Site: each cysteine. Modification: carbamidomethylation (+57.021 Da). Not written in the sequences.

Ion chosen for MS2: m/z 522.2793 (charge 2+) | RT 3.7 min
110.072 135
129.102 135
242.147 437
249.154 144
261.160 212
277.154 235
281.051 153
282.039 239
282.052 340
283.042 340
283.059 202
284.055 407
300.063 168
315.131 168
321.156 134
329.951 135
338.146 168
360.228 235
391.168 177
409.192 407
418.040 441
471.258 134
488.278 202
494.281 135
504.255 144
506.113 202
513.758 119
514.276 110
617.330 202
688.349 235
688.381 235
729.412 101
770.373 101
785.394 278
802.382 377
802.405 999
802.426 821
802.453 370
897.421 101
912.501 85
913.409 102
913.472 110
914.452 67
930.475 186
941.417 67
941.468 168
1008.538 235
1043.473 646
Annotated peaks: 261.160 y2+, 360.228 y3+, 488.278 y4+, 617.330 y5+, 688.349 y6+, 802.405 y7+, 930.475 y8+, 242.147 b2+, 129.102 y1-H2O+, 471.258 y4-NH3+, 785.394 y7-NH3+, 513.758 parent-NH3++, 315.131 int NAE
Best hit: LQNAEQVNK
Chance of being right: 99%
Molecular formula: C43H74N14O16 | Calculated monoisotopic mass: 1042.5407 Da | Mass error: +3.2 ppm | Share of listed intensity explained: 31% | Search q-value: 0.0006 | Protein match: Major antigen (A0A0K0ES28) | Position in protein: 1433-1441

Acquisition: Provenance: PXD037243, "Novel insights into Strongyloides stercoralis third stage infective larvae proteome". The specimen is from Strongyloides stercoralis. The sample: material: infective third-stage larvae (iL3); time: 3 days agar plate culture; extract: RapiGest SF in TEAB lysate, tryptic digest. The digesting enzyme was trypsin. The instrument in this experiment was TripleTOF 5600.